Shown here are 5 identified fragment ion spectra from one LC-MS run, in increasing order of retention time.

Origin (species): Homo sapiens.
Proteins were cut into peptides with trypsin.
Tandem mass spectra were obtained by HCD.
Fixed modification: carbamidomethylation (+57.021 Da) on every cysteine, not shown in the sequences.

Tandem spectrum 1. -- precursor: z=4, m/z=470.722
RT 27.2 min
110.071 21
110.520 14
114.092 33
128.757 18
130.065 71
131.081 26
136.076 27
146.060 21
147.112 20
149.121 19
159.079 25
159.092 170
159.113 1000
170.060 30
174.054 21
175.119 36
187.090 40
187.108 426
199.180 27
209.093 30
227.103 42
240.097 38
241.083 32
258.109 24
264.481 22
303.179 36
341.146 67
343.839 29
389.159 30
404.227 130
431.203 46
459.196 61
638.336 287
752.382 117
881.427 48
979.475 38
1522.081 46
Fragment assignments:
175.119	y1 +R
303.179	y2 +Q
404.227	y3 +T
638.336	y5 +PH
752.382	y6 +N
881.427	y7 +E
187.108	b2 +SV
159.113	a2
131.081	int. AS-28
159.079	int. AS
209.093	int. EP-18
227.103	int. EP
240.097	int. QE-18
258.109	int. QE
341.146	int. PEN
110.071	H immonium
159.092	W immonium
Call: SVASGGWQEPENPHTQR
Match probability: 0.90
Organism: Homo sapiens; Observed mass: 1878.859 Da

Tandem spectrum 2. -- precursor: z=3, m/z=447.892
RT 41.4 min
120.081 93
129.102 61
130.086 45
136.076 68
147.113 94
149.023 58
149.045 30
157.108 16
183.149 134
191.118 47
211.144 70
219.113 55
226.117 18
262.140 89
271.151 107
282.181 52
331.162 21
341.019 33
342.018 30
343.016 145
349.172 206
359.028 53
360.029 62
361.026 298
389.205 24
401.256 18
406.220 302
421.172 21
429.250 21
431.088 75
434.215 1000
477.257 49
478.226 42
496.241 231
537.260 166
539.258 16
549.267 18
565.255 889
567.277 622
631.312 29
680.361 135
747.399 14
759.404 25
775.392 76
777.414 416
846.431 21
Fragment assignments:
147.113	y1 +K
262.140	y2 +D
349.172	y3 +S
496.241	y4 +F
567.277	y5 +A
680.361	y6 +L
777.414	y7 +P
271.151	b2 +RN
434.215	b3 +Y
565.255	b4 +M
775.392	b6 +PL
846.431	b7 +A
129.102	y1-18
130.086	y1-17
331.162	y3-18
478.226	y4-18
549.267	y5-18
759.404	y7-18
406.220	a3
537.260	a4
747.399	a6
183.149	int. PL-28
191.118	int. AF-28
211.144	int. PL
219.113	int. AF
282.181	int. PLA
421.172	int. AFSD
429.250	int. PLAF
631.312	int. PLAFSD
120.081	F immonium
136.076	Y immonium
Call: RNYMPLAFSDK
Match probability: 0.99
Organism: Homo sapiens; Observed mass: 1340.654 Da

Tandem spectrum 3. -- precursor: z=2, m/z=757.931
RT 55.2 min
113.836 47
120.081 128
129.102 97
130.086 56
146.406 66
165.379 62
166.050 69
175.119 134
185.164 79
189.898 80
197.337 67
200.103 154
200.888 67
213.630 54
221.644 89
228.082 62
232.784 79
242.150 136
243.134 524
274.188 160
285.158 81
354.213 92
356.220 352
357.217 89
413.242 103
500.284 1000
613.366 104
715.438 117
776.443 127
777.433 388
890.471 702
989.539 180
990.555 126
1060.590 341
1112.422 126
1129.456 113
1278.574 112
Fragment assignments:
175.119	y1 +R
274.188	y2 +V
500.284	y4 +PE
613.366	y5 +I
776.443	y6 +Y
890.471	y7 +N
989.539	y8 +V
1060.590	y9 +A
243.134	b2 +IQ(+0.98)
356.220	b3 +L
285.158	int. AVN
413.242	int. Q(+0.98)LVA
Call: IQ(+0.98)LVAVNYIPEVR
Match probability: 0.99
Organism: Homo sapiens; Observed mass: 1513.847 Da

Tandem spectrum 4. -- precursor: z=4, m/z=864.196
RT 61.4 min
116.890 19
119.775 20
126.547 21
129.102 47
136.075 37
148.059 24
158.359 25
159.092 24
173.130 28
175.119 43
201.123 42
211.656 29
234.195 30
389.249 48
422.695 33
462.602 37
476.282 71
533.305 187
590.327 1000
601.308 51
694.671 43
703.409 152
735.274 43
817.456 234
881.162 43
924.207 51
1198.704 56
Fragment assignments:
175.119	y1 +R
389.249	y3 +LT
476.282	y4 +S
533.305	y5 +G
590.327	y6 +G
703.409	y7 +L
817.456	y8 +N
601.308	b5
173.130	int. TV-28
201.123	int. TV
136.075	Y immonium
159.092	W immonium
Call: TAHYKLTSTVMLWLQTNKSGSGTMNLGGSLTR
Match probability: 0.90
Organism: Homo sapiens; Observed mass: 3452.755 Da

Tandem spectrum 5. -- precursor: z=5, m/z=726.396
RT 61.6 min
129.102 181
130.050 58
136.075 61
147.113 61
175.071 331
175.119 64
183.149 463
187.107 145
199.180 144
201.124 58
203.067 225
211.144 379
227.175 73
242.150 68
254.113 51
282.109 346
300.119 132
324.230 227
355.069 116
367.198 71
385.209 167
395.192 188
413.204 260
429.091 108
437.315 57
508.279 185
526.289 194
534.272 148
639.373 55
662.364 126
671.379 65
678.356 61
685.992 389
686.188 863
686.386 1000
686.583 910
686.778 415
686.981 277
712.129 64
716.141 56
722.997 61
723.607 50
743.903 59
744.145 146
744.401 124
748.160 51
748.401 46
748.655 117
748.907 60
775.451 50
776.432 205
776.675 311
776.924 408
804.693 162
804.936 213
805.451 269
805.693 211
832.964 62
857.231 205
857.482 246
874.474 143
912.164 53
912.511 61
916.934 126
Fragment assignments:
147.113	y1 +K
534.272	y5
662.364	y6 +K
775.451	y7 +L
678.356	y12^2
203.067	b2 +DS
300.119	b3 +P
413.204	b4 +L
526.289	b5 +L
639.373	b6 +L
129.102	y1-18
282.109	b3-18
395.192	b4-18
508.279	b5-18
175.071	a2
385.209	a4
722.997	precursor-17^5
Call: DSPLLLQQISAMRLHISQLQHENSILKGAQMK
Match probability: 0.90
Organism: Homo sapiens; Observed mass: 3626.944 Da